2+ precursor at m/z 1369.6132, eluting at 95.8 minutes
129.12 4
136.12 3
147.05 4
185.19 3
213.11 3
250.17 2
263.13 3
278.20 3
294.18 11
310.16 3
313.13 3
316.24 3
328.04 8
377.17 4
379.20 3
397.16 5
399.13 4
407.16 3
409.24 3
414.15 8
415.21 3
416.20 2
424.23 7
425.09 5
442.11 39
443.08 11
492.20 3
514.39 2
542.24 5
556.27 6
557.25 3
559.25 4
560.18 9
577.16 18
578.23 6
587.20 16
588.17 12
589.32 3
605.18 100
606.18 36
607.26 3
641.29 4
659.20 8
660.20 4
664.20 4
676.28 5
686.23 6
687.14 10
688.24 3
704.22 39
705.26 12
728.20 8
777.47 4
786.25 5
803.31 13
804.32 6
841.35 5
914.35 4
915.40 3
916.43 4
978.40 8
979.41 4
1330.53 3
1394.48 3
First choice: (+26.02)-EGDNYVVLSDILGDEDHLGDM(+15.99)DFK
Probability: 85%
Mods: an acetaldehyde adduct on the N-terminus and oxidation on M21
Error: +1.9 ppm
Intensity explained: 77%
Bond coverage: 15 of 23
Measured neutral mass: 2737.212 Da
Interpreted peaks: 605.18 (b5); 704.22 (b6); 442.11 (b4); 606.18 (b5 M+1); 577.16 (a5); 587.20 (b5-H2O); 803.31 (b7); 705.26 (b6 M+1); 443.08 (b4 M+1); 294.18 (y2); 687.14 (b6-NH3); 414.15 (a4); 978.40 (y8); 728.20 (y6); 328.04 (b3); 424.23 (b4-H2O); 686.23 (b6-H2O); 804.32 (b7 M+1); 556.27 (y4); 841.35 (y7); 786.25 (b7-NH3); 676.28 (a6); 129.12 (y1-H2O); 979.41 (y8 M+1); 916.43 (b8); 147.05 (y1); 136.12 (imm Y); 213.11 (b2); 688.24 (b6-NH3 M+1); 1394.48 (y12); 310.16 (b3-H2O); 185.19 (a2); 409.24 (y3); 557.25 (y4 M+1)

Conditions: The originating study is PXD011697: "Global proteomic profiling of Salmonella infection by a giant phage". Species sampled: Salmonella phage SPN3US. The sample: material: cells; medium: M9CA medium with glucose. enzyme=trypsin. The peptides were measured on Orbitrap Fusion Lumos. Expect fragment mass errors of up to 0.5 m/z.